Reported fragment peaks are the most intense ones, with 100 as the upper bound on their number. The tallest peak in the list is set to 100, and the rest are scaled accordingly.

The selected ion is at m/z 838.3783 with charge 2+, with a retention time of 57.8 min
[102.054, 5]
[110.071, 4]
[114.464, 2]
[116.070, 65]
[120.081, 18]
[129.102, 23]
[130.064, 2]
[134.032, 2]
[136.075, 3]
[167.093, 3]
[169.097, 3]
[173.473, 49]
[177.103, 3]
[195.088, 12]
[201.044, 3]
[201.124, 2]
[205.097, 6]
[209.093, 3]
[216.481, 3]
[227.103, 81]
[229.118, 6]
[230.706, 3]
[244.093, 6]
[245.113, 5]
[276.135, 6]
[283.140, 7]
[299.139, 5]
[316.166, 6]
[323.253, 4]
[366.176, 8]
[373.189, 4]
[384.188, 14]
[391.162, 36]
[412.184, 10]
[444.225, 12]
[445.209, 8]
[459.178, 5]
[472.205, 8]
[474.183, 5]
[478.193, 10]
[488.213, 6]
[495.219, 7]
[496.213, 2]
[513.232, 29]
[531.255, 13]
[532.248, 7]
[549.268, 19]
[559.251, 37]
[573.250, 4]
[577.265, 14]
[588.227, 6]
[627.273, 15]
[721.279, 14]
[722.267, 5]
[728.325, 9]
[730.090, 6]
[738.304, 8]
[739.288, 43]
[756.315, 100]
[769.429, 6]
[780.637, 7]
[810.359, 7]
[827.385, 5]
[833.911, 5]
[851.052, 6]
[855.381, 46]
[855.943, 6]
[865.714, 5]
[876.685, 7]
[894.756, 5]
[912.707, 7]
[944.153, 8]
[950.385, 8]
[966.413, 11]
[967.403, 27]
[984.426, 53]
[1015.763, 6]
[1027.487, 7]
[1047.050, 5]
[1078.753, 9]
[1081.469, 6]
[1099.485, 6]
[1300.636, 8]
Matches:
* FGADSVPANTENEVEP, 0.90
Mods: none
Molecular formula: C71H106N18O29
Matched intensity: 42%
Protein's organism: Homo sapiens
Measured neutral mass: 1674.742 Da
Matched peaks: 116.070: y1, 245.113: y2, 1099.485: y10, 205.097: b2, 276.135: b3, 391.162: b4, 478.193: b5, 577.265: b6, 227.103: y2-H2O, 984.426: y9-H2O, 1081.469: y10-H2O, 559.251: b6-H2O, 177.103: a2, 549.268: a6, 244.093: int(GAD), 283.140: int(PAN), 384.188: int(PANT), 472.205: int(ENEV), 474.183: int(TENE), 513.232: int(PANTE), 627.273: int(PANTEN), 102.054: imm. E, 120.081: imm. F

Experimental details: The sample analysed here came from Homo sapiens. Experimental condition: material: B lymphoblastoid cells (EBV-transformed), HLA-DQ8 immunopurified peptides; extract: anti-HLA-DQ immunoaffinity, acid elution. Enzyme: none (no digestion step). Instrument: Orbitrap Fusion.